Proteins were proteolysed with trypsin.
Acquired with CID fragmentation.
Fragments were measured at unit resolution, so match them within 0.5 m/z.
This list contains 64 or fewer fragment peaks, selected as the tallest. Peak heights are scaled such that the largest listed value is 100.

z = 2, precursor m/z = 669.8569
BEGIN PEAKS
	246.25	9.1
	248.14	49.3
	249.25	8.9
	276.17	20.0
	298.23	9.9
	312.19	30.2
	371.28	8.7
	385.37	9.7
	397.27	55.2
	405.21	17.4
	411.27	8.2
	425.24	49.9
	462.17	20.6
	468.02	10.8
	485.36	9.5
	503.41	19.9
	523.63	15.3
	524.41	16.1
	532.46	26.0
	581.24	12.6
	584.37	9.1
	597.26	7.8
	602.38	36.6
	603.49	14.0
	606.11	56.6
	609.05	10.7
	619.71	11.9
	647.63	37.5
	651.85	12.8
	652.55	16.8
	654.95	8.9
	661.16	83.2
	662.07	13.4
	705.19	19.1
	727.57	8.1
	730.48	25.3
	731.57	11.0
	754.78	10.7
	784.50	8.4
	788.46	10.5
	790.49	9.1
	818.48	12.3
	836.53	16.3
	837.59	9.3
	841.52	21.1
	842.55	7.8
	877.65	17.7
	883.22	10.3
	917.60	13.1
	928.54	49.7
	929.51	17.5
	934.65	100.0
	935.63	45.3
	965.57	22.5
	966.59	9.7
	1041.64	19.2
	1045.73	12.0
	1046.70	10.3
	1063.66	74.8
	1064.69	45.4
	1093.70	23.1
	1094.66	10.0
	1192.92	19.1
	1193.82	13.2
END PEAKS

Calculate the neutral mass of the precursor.
The calculation (m/z − 1.00728) × 2 returns 1337.699 Da.

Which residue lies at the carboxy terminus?
Lysine [K].

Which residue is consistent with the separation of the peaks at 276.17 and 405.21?
Spacing 129.04 -> glutamate (E), residue mass 129.04.

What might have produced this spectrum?
(+57.02)-AFEGFKVEQVK 0.85 or other 0.15

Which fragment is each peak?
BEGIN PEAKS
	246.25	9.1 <y(2)>
	248.14	49.3 <a(2)>
	249.25	8.9 <n/a>
	276.17	20.0 <b(2)>
	298.23	9.9 <n/a>
	312.19	30.2 <n/a>
	371.28	8.7 <n/a>
	385.37	9.7 <n/a>
	397.27	55.2 <n/a>
	405.21	17.4 <b(3)>
	411.27	8.2 <n/a>
	425.24	49.9 <n/a>
	462.17	20.6 <b(4)>
	468.02	10.8 <y(8)++>
	485.36	9.5 <y(4)-H2O>
	503.41	19.9 <y(4)>
	523.63	15.3 <n/a>
	524.41	16.1 <n/a>
	532.46	26.0 <y(9)++>
	581.24	12.6 <n/a>
	584.37	9.1 <n/a>
	597.26	7.8 <n/a>
	602.38	36.6 <y(5)>
	603.49	14.0 <y(5) isotope>
	606.11	56.6 <y(10)++>
	609.05	10.7 <n/a>
	619.71	11.9 <n/a>
	647.63	37.5 <n/a>
	651.85	12.8 <n/a>
	652.55	16.8 <n/a>
	654.95	8.9 <n/a>
	661.16	83.2 <p-H2O++>
	662.07	13.4 <n/a>
	705.19	19.1 <n/a>
	727.57	8.1 <n/a>
	730.48	25.3 <y(6)>
	731.57	11.0 <y(6) isotope>
	754.78	10.7 <n/a>
	784.50	8.4 <n/a>
	788.46	10.5 <n/a>
	790.49	9.1 <n/a>
	818.48	12.3 <b(7)-H2O>
	836.53	16.3 <b(7)>
	837.59	9.3 <b(7) isotope>
	841.52	21.1 <n/a>
	842.55	7.8 <n/a>
	877.65	17.7 <y(7)>
	883.22	10.3 <n/a>
	917.60	13.1 <y(8)-NH3>
	928.54	49.7 <n/a>
	929.51	17.5 <n/a>
	934.65	100.0 <y(8)>
	935.63	45.3 <y(8) isotope>
	965.57	22.5 <b(8)>
	966.59	9.7 <b(8) isotope>
	1041.64	19.2 <n/a>
	1045.73	12.0 <n/a>
	1046.70	10.3 <n/a>
	1063.66	74.8 <y(9)>
	1064.69	45.4 <y(9) isotope>
	1093.70	23.1 <b(9)>
	1094.66	10.0 <b(9) isotope>
	1192.92	19.1 <n/a>
	1193.82	13.2 <n/a>
END PEAKS

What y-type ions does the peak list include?
y2, y4, y5, y6, y7, y8, y9 and y10.